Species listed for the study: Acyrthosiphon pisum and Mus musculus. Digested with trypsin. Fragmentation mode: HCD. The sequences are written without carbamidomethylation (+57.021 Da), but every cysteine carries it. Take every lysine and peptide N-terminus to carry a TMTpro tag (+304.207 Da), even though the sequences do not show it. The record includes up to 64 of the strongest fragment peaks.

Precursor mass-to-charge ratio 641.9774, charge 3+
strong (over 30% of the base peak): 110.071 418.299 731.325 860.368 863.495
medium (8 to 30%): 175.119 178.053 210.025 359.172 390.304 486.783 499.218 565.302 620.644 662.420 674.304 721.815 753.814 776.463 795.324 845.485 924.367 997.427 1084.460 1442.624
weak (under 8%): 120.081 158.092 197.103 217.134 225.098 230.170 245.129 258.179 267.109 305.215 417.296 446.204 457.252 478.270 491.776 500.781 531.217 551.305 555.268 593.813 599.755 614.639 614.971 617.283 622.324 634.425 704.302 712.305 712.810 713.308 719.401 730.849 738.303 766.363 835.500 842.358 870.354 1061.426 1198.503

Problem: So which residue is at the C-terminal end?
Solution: Arginine, written R.

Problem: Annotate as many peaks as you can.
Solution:
m/z 175.119: y1
m/z 738.303: y7
m/z 795.324: y8
m/z 924.367: y9
m/z 1061.426: y10
m/z 531.217: y10^2
m/z 753.814: y14^2
m/z 418.299: b1
m/z 662.420: b3
m/z 776.463: b4
m/z 863.495: b5
m/z 500.781: b6^2
m/z 565.302: b7^2
m/z 593.813: b8^2
m/z 622.324: b9^2
m/z 730.849: b11^2
m/z 766.363: b12^2
m/z 158.092: y1-NH3
m/z 457.252: y5-CH4SO
m/z 617.283: y6-CH4SO
m/z 674.304: y7-CH4SO
m/z 731.325: y8-CH4SO
m/z 860.368: y9-CH4SO
m/z 997.427: y10-CH4SO
m/z 499.218: y10-CH4SO^2
m/z 1084.460: y11-CH4SO
m/z 1198.503: y12-CH4SO
m/z 1442.624: y14-CH4SO
m/z 721.815: y14-CH4SO^2
m/z 845.485: b5-H2O
m/z 491.776: b6-H2O^2
m/z 390.304: a1
m/z 634.425: a3
m/z 835.500: a5
m/z 620.644: precursor-CH4SO^3
m/z 197.103: internal SH-CO
m/z 217.134: internal PF-CO
m/z 225.098: internal SH
m/z 245.129: internal PF
m/z 267.109: internal HE
m/z 359.172: internal PFN
m/z 446.204: internal PFNS
m/z 712.305: internal PFNSHE
m/z 110.071: imm H
m/z 120.081: imm F
m/z 305.215: whole tag

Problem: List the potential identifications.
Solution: IPFNSHEGGCGAAM(ox)R
How sure: 99%

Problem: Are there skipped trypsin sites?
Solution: No missed sites.

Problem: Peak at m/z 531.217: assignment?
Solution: The peak at m/z 531.217 is the ion y10^2, which here means the last 10 residues (HEGGCGAAMR), charge 2+.